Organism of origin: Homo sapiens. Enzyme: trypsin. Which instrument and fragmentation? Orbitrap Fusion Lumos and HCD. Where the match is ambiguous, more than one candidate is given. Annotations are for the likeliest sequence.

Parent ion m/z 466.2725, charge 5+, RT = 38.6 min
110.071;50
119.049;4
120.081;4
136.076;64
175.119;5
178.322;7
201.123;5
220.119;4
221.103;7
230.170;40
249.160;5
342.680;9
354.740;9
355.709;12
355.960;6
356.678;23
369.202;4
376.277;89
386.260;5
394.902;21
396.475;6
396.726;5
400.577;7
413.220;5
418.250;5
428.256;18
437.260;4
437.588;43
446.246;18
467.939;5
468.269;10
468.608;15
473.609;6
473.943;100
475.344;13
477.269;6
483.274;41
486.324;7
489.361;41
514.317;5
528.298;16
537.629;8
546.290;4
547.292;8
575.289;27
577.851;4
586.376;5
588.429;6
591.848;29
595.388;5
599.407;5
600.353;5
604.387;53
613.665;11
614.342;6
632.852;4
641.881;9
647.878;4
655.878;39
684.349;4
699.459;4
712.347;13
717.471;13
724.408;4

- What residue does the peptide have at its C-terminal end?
  The residue is lysine (K).

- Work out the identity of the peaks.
  y1 at 376.277, y2 at 489.361, y3 at 604.387, y4 at 717.471, b2 at 446.246, b3 at 575.289, b4 at 712.347, b4 2+ at 356.678, b5 2+ at 413.220, b6 2+ at 591.848, b6 3+ at 394.902, b7 2+ at 655.878, b7 3+ at 437.588, b8 2+ at 724.408, b8 3+ at 483.274, b9 3+ at 537.629, b11 3+ at 613.665, y3-H2O at 586.376, y4-H2O at 699.459, a2 at 418.250, a3 at 547.292, a4 at 684.349, internal K(tmt)Q at 486.324, internal LK(tmt)Q at 599.407, imm H at 110.071, imm Y at 136.076, whole tag at 230.170

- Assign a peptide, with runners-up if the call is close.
  (tmt)-SEEHLK(tmt)QHYIDLK(tmt)
Reliability: 99%

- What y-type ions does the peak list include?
  y1, y2, y3 and y4.